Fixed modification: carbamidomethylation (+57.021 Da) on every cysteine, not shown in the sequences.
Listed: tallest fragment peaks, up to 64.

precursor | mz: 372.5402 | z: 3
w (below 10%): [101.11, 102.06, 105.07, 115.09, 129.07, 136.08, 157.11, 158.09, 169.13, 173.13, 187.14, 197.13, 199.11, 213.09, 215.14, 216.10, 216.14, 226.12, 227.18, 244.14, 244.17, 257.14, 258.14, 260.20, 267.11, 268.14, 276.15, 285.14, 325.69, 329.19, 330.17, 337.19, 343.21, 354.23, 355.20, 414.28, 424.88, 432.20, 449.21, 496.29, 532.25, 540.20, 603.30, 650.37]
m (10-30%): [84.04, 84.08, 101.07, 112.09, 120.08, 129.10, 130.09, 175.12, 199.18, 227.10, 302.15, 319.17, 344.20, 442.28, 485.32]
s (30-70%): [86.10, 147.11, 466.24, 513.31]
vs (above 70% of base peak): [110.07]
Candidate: RVSVAHFGSR
Posterior probability: 99%
Calculated mass: 1114.5996 Da | Precursor error: -0.7 ppm | Protein: LLGL scribble cell polarity complex component 2 (LLGL2, Q6P1M3) | Organism: Homo sapiens | Neutral mass: 1114.599 Da | Residues the ladder does not order: R1-S3, G8-S9
Fragment ions:
110.07,immonium H
112.09,immonium R-17
120.08,b2-17(2+)
157.11,y1-18
158.09,y1-17
175.12,y1
257.14,int(HF-28)
258.14,int(SVA)
285.14,int(HF)
302.15,y5(2+)
319.17,y3
325.69,b6(2+)
343.21,b3
414.28,a4
442.28,b4
449.21,y4-17
466.24,y4
485.32,a5
496.29,b5-17
513.31,b5
603.30,y5
650.37,b6

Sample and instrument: The sample under study is from Homo sapiens. Sample details: material: high-grade serous ovarian tumour tissue; clinical group: high-grade serous ovarian cancer. The digesting enzyme was trypsin. Fragmentation = HCD.